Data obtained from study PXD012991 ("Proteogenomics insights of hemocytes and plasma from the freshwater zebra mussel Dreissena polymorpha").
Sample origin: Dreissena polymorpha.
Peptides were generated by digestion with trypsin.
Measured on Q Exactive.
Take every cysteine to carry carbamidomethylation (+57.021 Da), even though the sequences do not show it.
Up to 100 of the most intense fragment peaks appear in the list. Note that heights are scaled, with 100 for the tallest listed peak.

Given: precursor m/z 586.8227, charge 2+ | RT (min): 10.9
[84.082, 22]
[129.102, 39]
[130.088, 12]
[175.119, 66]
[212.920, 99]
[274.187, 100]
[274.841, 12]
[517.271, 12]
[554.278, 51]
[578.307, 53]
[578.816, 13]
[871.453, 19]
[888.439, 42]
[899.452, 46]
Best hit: KRLEENEVR (secure, 99%)
Modifications: none; Monoisotopic mass: 1171.6309 Da; Matched intensity: 58%; Observed mass: 1171.631 Da; Order not shown by the fragments: K1-R2, L3-E5, N6-E7
Identified fragments:
m/z 175.12: y1
m/z 274.19: y2
m/z 517.27: y4
m/z 888.44: y7
m/z 899.45: b7
m/z 578.31: prec-NH3(2+)
m/z 84.08: imm(K-NH3)